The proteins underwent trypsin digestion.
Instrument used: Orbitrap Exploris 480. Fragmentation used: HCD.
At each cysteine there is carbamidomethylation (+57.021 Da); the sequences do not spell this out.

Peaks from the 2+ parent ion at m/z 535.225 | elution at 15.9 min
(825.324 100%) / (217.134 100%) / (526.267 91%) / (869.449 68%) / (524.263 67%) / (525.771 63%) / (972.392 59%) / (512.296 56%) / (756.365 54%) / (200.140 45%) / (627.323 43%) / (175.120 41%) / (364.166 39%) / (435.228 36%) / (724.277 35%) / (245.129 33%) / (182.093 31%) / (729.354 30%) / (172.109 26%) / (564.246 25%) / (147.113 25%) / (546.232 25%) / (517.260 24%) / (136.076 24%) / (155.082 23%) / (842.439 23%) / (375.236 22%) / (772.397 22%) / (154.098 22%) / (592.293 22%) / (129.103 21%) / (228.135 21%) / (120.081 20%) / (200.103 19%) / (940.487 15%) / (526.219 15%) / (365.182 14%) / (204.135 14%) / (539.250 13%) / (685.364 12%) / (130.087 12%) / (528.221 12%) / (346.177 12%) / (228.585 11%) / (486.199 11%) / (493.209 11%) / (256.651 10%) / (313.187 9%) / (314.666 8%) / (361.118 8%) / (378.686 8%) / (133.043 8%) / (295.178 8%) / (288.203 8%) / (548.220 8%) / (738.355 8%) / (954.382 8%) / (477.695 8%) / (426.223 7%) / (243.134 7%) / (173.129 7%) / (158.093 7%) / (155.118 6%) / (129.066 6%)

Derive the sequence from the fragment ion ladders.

The 2+ precursor at m/z 535.225 corresponds to a neutral mass of 1068.435 Da.

The y-ion series, read from the C-terminus, with a start of 19.018 (water plus a proton):
y1 147.113: +128.095 = K
y2 204.135: +57.022 = G
y3 364.166: +160.031 = C(+57.02)
y4 493.209: +129.043 = E
y5 564.246: +71.037 = A
y6 724.277: +160.031 = C(+57.02)
y7 825.324: +101.047 = T
y8 972.392: +147.068 = F
The whole peptide (MH+) lies 97.05 above the last y ion, matching P

Reading from the N-terminal end, the b series starts at a proton (1.007):
b2 245.129: +244.122 = a gap that may be F + P, or L/I + M (this step gives no order)
b3 346.177: +101.048 = T

It matches PFTCAECGK, which is 1068.437 Da by calculation.

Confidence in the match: high
Ions assigned: imm F = 120.08, y1-H2O = 129.10, y1-NH3 = 130.09, imm C(cam) = 133.04, y1 = 147.11, y2 = 204.14, a2 = 217.13, b2 = 245.13, b3 = 346.18, internal CAE = 361.12, y3 = 364.17, y8-H2O^2 = 477.70, y4 = 493.21, prec-H2O^2 = 526.22, y5-H2O = 546.23, y5 = 564.25, y6 = 724.28, y7 = 825.32, y8-H2O = 954.38, y8 = 972.39